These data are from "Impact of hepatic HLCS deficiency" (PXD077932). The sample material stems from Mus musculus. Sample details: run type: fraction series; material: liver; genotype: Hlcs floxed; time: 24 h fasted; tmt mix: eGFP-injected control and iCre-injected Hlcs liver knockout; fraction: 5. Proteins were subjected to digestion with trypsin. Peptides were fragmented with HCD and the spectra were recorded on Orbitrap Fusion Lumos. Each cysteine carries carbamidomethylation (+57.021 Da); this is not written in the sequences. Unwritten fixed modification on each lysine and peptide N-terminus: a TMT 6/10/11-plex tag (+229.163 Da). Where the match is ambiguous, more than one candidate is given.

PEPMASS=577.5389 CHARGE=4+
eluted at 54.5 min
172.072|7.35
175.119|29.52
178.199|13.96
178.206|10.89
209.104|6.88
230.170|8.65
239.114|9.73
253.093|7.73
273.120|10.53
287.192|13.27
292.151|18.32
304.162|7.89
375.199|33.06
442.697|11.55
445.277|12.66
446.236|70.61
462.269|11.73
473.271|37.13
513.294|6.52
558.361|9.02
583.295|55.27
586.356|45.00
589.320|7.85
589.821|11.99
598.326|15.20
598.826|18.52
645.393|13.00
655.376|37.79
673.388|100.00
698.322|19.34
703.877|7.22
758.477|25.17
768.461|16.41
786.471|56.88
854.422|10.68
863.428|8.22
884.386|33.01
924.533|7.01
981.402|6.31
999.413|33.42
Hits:
1. GWLSLHTGNLDGEDHAAER (confidence 0.99)
Modifications: only the fixed ones | Formula: C96[13C]4H152N29[15N]O33 | Theoretical neutral mass: 2306.1243 Da | Backbone bonds with an ion: 15 of 18 | Species: Mus musculus | Neutral mass: 2306.126 Da
Ions assigned: 172.072 (internal GN) | 175.119 (y1) | 209.104 (internal HA) | 230.170 (whole tag) | 239.114 (internal HT) | 253.093 (internal DH) | 273.120 (internal TGN) | 287.192 (b1) | 292.151 (y5++) | 304.162 (y2) | 375.199 (y3) | 442.697 (y8++) | 445.277 (a2) | 446.236 (y4) | 462.269 (b6++) | 473.271 (b2) | 558.361 (a3) | 583.295 (y5) | 586.356 (b3) | 589.320 (b9-H2O++) | 598.326 (b9++) | 598.826 (b9++ 13C) | 645.393 (a4) | 655.376 (b4-H2O) | 673.388 (b4) | 698.322 (y6) | 758.477 (a5) | 768.461 (b5-H2O) | 786.471 (b5) | 884.386 (y8) | 981.402 (y9-H2O) | 999.413 (y9)